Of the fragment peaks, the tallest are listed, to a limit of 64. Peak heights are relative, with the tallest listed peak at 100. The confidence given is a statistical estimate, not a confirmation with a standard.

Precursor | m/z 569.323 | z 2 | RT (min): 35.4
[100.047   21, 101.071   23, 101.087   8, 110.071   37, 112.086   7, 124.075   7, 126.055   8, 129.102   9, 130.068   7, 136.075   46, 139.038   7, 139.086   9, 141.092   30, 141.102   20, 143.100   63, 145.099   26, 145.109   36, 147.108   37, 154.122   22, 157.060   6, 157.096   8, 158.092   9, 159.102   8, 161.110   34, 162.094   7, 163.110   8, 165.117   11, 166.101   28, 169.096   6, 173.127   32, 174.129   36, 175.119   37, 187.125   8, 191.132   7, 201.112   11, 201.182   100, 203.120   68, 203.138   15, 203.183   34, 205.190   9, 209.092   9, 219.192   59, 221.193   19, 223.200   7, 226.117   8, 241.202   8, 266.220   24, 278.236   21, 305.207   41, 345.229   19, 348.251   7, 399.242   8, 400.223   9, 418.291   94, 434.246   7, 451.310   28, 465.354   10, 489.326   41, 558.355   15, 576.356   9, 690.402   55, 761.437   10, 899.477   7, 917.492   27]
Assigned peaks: 203.14 is y2; 418.29 is b1; 489.33 is b2; 576.36 is b3; 690.40 is b4; 761.44 is b5; 558.36 is b3-H2O; 917.49 is b7-H2O; 305.21 is cleaved tag
Best candidate: (itraq8)-IASNASSIA (confidence 95%)
Matched intensity: 21%; Backbone bonds with an ion: 6 of 8; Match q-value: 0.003; Stretches of unproven order: I8-A9

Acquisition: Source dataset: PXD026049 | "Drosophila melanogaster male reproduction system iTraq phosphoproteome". Sample: Drosophila melanogaster. The study asks how Wolbachia (wMel) infection changes the phosphoproteome of the male reproductive system of Drosophila melanogaster, in relation to spermatogenesis. Male reproductive systems from Wolbachia-infected flies and uninfected (Wolbachia-free) flies were compared in three biological replicates each using iTRAQ labelling and phosphopeptide enrichment. Proteins were proteolysed with trypsin. MS2 spectra: HCD, acquired on Q Exactive HF.